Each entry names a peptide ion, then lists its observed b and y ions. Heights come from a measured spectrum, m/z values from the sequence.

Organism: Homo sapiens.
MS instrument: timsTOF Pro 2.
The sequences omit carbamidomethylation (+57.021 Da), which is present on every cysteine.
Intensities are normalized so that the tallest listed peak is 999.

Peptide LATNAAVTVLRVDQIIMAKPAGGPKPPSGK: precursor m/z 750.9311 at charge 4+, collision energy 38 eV
286.176 366 b(3)
291.166 241 y(3)
388.219 174 y(4)
400.219 178 b(4)
412.735 56 y(9) 2+
448.253 245 y(10) 2+
471.256 158 b(5)
485.272 611 y(5)
496.780 524 y(11) 2+
542.293 234 b(6)
555.835 212 b(11) 2+
560.827 417 y(12) 2+
596.346 301 y(13) 2+
605.369 241 b(12) 2+
613.367 82 y(6)
641.362 230 b(7)
661.866 219 y(14) 2+
662.883 290 b(13) 2+
710.420 205 y(7)
718.408 341 y(15) 2+
726.912 259 b(14) 2+
742.409 259 b(8)
767.441 107 y(8)
774.950 145 y(16) 2+
783.454 219 b(15) 2+
824.462 250 y(9)
838.979 181 y(17) 2+
839.996 198 b(16) 2+
841.478 207 b(9)
895.500 190 y(10)
896.493 183 y(18) 2+
905.516 406 b(17) 2+
946.027 201 y(19) 2+
992.552 999 y(11)
1024.078 236 y(20) 2+
1053.609 145 b(20) 2+
1080.620 58 y(21) 2+
1120.647 172 y(12)
1130.154 236 y(22) 2+
1180.678 210 y(23) 2+
1191.684 129 y(13)
1209.731 138 b(12)
1230.212 290 y(24) 2+
1258.723 170 b(25) 2+
1301.249 196 y(26) 2+
1322.725 147 y(14)
1324.758 25 b(13)
1435.809 62 y(15)
1452.817 114 b(14)
1565.901 87 b(15)

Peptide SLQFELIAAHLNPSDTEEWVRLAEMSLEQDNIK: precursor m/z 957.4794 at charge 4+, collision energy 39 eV
329.182 508 b(3)
476.250 542 b(4)
489.267 999 y(4)
603.787 537 y(10) 2+
605.293 588 b(5)
617.325 537 y(5)
717.891 777 b(13) 2+
718.377 400 b(6)
746.368 611 y(6)
761.407 445 b(14) 2+
823.433 405 y(14) 2+
831.461 234 b(7)
859.452 394 y(7)
869.444 337 b(16) 2+
902.498 360 b(8)
933.965 554 b(17) 2+
946.484 794 y(8)
1077.525 51 y(9)
1206.567 497 y(10)
1219.111 314 b(21) 2+
1223.678 194 b(11)
1302.616 337 y(22) 2+
1337.721 177 b(12)
1359.158 605 y(23) 2+
1390.688 297 y(12)
1427.687 771 y(24) 2+

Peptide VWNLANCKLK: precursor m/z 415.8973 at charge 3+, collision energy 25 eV
260.197 533 y(2)
286.155 506 b(2)
331.686 448 y(5) 2+
388.292 452 y(3)
400.198 618 b(3)
423.747 255 y(7) 2+
480.768 654 y(8) 2+
513.282 350 b(4)
548.323 753 y(4)
550.289 116 b(9) 2+
573.808 336 y(9) 2+
584.319 376 b(5)
662.365 753 y(5)
733.403 999 y(6)
846.487 690 y(7)
960.530 269 y(8)

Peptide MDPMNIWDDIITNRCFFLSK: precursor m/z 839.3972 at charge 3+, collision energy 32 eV
247.075 627 b(2)
344.127 451 b(3)
475.168 404 b(4)
586.798 158 y(9) 2+
589.211 999 b(5)
643.340 525 y(10) 2+
699.882 316 y(11) 2+
702.295 474 b(6)
757.395 799 y(12) 2+
814.909 488 y(13) 2+
888.374 386 b(7)
907.948 492 y(14) 2+
964.490 539 y(15) 2+
1021.512 186 y(16) 2+
1087.032 609 y(17) 2+
1135.558 339 y(18) 2+
1172.588 246 y(9)
1185.539 386 b(19) 2+
1193.072 98 y(19) 2+

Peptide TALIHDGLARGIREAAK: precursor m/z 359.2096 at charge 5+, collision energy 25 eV
571.344 999 y(11) 2+
574.331 568 y(5)
628.857 411 y(12) 2+
697.387 797 y(13) 2+
744.436 366 y(7)

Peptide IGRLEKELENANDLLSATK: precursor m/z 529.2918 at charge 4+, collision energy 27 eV
319.198 241 y(3)
327.214 324 b(3)
406.230 986 y(4)
440.298 294 b(4)
470.285 430 b(8) 2+
519.314 999 y(5)
534.806 495 b(9) 2+
569.341 381 b(5)
588.299 552 y(11) 2+
591.828 530 b(10) 2+
627.346 451 b(11) 2+
632.398 237 y(6)
684.367 337 b(12) 2+
697.436 250 b(6)
741.881 622 b(13) 2+
747.425 302 y(7)
798.423 377 b(14) 2+
826.478 386 b(7)
861.468 302 y(8)
939.562 333 b(8)
1068.605 193 b(9)

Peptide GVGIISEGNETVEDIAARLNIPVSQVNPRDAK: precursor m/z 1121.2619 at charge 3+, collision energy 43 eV
327.203 991 b(4)
656.361 362 b(7)
700.374 765 y(6)
925.024 951 y(17) 2+
956.468 894 b(10)
1103.601 733 y(20) 2+
1210.654 210 y(11)
1325.201 660 y(24) 2+
1353.712 999 y(25) 2+
1418.233 653 y(26) 2+
1461.749 234 y(27) 2+
1518.292 491 y(28) 2+
1572.818 395 b(30) 2+